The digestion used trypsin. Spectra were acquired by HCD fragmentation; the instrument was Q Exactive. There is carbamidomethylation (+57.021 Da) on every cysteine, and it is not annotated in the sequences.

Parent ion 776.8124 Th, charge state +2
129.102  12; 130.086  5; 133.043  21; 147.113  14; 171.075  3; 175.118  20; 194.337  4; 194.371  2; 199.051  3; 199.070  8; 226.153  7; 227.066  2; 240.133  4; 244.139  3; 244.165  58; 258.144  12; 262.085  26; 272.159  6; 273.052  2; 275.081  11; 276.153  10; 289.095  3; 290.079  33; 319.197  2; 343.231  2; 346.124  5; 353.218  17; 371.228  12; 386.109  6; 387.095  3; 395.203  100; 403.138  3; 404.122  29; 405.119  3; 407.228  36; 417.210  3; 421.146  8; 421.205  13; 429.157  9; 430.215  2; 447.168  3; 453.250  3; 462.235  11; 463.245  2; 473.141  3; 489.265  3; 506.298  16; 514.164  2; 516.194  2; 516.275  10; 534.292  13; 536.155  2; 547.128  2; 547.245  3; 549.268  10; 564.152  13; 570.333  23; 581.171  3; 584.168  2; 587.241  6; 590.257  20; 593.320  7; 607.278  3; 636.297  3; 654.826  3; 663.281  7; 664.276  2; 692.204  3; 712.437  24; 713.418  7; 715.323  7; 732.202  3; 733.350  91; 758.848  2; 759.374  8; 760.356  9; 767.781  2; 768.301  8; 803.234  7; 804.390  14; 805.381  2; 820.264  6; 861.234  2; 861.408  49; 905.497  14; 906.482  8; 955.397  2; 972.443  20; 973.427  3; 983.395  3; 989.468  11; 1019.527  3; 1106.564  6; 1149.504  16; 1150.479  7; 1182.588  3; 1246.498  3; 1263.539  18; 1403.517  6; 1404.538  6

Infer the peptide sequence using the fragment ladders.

For the precursor at m/z 776.8124 in charge state 2+, the neutral mass is 1551.610 Da.

y series, read from the C-terminus, starting from water plus a proton (19.018):
y1 147.113: +128.095 = K
y2 276.153: +129.040 = E
y3 462.235: +186.082 = W
y4 549.268: +87.033 = S
y5 636.297: +87.029 = S
y6 733.350: +97.053 = P
y7 804.390: +71.040 = A
y8 861.408: +57.018 = G
y9 989.468: +128.060 = Q
y10 1149.504: +160.036 = C(+57.02)
y11 1263.539: +114.035 = N
What is left from the last y ion to MH+: 289.08 = maybe C(+57.02) + E; order not shown

b ladder (N-terminus first), start = proton (1.007):
b2 290.079: +289.072 = maybe C(+57.02) + E; order not shown
b3 404.122: +114.043 = N
b4 564.152: +160.030 = C(+57.02)
b5 692.204: +128.052 = Q
b(n) 820.264: +128.060 = maybe Q, or A + G; order not shown

Reading, N- to C-terminus: [289.072 Da]NCQGAPSSWEK (unresolved stretches are given as masses).

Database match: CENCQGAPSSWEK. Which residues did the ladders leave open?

C[Carbamidomethyl]E accounts for the 289.072 gap (calc. 289.073).
Calculated mass 1551.608 Da; observed 1551.610 Da.

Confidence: very strong, 99%
Ions assigned: 129.102 y1-H2O | 130.086 y1-NH3 | 133.043 a1 | 147.113 y1 | 258.144 y2-H2O | 262.085 a2 | 275.081 internal-NC | 276.153 y2 | 289.095 internal-CQ | 290.079 b2 | 386.109 b3-H2O | 387.095 b3-NH3 | 403.138 internal-NCQ | 404.122 b3 | 462.235 y3 | 536.155 a4 | 547.128 b4-NH3 | 549.268 y4 | 564.152 b4 | 587.241 internal-PSSWE | 636.297 y5 | 692.204 b5 | 732.202 b6-NH3 | 733.350 y6 | 768.301 p-NH3²⁺ | 803.234 b7-NH3 | 804.390 y7 | 820.264 b7 | 861.408 y8 | 972.443 y9-NH3 | 989.468 y9 | 1149.504 y10 | 1246.498 y11-NH3 | 1263.539 y11